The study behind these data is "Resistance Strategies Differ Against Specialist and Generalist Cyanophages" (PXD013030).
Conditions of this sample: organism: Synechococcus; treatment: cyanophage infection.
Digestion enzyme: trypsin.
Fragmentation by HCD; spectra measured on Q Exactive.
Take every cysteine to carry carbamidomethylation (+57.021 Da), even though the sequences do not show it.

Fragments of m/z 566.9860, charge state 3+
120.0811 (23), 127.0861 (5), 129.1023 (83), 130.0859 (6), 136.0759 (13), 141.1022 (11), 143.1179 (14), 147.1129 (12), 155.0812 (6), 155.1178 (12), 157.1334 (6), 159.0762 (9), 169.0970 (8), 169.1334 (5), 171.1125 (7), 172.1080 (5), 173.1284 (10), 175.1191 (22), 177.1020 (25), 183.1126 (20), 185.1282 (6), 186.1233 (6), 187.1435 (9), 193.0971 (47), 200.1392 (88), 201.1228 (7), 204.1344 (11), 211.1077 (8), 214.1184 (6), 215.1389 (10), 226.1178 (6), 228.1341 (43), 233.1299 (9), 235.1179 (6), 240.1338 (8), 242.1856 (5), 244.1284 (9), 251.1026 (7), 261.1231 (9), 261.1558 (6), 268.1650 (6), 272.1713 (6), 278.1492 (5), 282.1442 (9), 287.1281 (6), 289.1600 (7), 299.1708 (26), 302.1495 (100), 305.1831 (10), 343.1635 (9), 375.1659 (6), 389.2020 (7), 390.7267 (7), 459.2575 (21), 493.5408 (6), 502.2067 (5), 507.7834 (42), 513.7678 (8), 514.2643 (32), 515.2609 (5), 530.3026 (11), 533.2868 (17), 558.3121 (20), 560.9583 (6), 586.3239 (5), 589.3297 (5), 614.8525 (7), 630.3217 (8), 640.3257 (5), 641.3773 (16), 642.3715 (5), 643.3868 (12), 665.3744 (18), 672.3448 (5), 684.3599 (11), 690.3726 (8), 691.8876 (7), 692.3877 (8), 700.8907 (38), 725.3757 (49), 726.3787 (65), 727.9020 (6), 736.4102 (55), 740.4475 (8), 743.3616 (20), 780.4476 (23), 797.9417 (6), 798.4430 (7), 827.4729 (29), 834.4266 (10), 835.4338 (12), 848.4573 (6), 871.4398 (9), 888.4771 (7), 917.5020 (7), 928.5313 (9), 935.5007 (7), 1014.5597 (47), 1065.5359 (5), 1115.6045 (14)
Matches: {"NLAATITPHHLQINR": "very strong, 99%"}
Modifications: none
Theoretical neutral mass: 1697.9325 Da
Precursor error: +2.1 ppm
Stretches of unproven order: N1-L2, Q12-I13
Assigned peaks: 175.1191 y1 | 200.1392 a2 | 211.1077 b2-NH3 | 226.1178 internal AAT-H2O | 228.1341 b2 | 244.1284 internal AAT | 282.1442 b3-NH3 | 289.1600 y2 | 299.1708 b3 | 390.7267 y6++ | 459.2575 y7++ | 507.7834 y8++ | 530.3026 y4 | 558.3121 y9++ | 614.8525 y10++ | 643.3868 y5 | 665.3744 y11++ | 691.8876 y12-H2O++ | 692.3877 y12-H2O++ M+1 | 700.8907 y12++ | 727.9020 y13-NH3++ | 736.4102 y13++ | 780.4476 y6 | 917.5020 y7 | 1014.5597 y8 | 1115.6045 y9